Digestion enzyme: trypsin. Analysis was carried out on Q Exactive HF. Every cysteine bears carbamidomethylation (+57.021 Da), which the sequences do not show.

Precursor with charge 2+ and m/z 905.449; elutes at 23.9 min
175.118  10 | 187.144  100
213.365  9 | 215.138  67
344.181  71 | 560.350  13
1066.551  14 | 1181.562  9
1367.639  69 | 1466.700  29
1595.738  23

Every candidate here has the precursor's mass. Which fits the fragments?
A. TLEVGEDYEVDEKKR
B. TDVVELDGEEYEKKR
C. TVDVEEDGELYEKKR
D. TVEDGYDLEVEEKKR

Candidate A: TLEVGEDYEVDEKKR. Matched b and y ions per candidate: 8 for A, 2 for B, 2 for C and 2 for D.

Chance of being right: 0.99
Labelled peaks:
187.14,a2
344.18,b3
1367.64,y11
215.14,b2
1466.70,y12
1595.74,y13
1066.55,y8
560.35,y4
175.12,y1